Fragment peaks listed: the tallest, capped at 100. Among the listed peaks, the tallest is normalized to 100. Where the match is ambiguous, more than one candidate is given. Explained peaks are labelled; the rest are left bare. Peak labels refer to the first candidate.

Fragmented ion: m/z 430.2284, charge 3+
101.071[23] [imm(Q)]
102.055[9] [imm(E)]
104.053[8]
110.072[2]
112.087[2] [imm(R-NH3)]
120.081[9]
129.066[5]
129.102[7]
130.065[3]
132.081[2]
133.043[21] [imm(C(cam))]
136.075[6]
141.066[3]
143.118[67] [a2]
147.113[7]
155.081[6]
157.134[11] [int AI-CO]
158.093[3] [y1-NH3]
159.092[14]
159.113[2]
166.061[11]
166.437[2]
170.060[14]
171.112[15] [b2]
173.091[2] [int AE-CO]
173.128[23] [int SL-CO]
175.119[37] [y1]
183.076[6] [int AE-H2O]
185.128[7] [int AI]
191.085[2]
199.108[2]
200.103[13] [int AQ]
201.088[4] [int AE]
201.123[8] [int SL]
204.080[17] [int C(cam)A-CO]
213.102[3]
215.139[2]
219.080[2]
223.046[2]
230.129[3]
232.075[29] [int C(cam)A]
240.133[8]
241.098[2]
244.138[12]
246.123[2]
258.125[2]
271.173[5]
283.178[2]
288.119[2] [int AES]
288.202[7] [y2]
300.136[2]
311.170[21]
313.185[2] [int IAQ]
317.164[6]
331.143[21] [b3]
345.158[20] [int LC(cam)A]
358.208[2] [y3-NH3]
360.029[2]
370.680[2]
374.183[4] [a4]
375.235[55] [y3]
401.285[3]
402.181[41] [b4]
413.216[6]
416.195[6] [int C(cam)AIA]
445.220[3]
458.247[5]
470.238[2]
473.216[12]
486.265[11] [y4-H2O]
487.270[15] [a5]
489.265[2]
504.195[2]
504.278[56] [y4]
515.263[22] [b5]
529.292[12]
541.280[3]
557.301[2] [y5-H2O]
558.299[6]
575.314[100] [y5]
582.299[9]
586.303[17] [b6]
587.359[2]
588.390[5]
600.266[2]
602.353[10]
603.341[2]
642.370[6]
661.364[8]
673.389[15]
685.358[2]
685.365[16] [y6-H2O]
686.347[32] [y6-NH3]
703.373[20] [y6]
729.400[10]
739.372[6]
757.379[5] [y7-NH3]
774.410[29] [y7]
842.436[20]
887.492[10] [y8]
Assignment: GLC(cam)AIAQAESLR
Confidence: 0.99
Next best: none
Mods: carbamidomethylation on C3; Formula: C53H93N17O18S; Intensity explained: 70%; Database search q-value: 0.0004; Precursor neutral mass: 1287.663 Da; Stretches of unproven order: G1-L2

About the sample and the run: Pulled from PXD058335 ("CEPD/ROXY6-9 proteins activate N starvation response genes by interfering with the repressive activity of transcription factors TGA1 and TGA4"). organism=Arabidopsis thaliana. Roots labeled with 150 µM biotin for 1 h; streptavidin bead enrichment of biotinylated proteins, SDS-PAGE in-gel trypsin digest, C18 StageTip cleanup; nanoLC-MS/MS on Q Exactive HF, DDA top10 HCD. Conditions of this sample: strain: Col-0; material: root; treatment: biotin 150 µM, 1 h; extract: streptavidin pull-down of biotinylated proteins. Proteolysis was carried out with trypsin. Run on Q Exactive HF. Where isotope peaks gave a fragment's charge, it was converted to its singly charged m/z.